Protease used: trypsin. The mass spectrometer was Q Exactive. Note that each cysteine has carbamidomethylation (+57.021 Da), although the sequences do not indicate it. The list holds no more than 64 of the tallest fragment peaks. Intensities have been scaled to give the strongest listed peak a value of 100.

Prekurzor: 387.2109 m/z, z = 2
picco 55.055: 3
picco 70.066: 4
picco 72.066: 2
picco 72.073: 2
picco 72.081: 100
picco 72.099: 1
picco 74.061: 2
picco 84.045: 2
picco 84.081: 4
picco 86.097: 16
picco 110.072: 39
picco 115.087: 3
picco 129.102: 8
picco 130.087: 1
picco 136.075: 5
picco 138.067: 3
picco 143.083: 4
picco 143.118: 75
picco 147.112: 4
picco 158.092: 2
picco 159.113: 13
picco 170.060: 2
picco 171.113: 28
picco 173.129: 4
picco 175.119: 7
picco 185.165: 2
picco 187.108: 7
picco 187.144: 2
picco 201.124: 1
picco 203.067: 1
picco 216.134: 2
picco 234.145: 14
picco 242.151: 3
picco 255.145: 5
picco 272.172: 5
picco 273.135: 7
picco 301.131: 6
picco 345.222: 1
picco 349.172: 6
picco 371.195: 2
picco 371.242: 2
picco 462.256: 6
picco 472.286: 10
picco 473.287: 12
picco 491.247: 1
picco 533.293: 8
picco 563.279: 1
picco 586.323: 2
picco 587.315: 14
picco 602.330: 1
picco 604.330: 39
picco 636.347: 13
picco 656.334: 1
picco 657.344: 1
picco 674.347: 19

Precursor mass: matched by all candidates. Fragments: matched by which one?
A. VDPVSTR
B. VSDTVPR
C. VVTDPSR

VSDTVPR, labeled B. b and y ions matched to peaks: 2 for A, 7 for B and 2 for C.

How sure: 99%
Ions assigned: imm(P) at 70.066, imm(V) at 72.081, imm(T) at 74.061, y1-17 at 158.092, a2 at 159.113, y1 at 175.119, b2 at 187.108, y2-17 at 255.145, y2 at 272.172, y3 at 371.242, y4 at 472.286, y5 at 587.315, y6-18 at 656.334, y6 at 674.347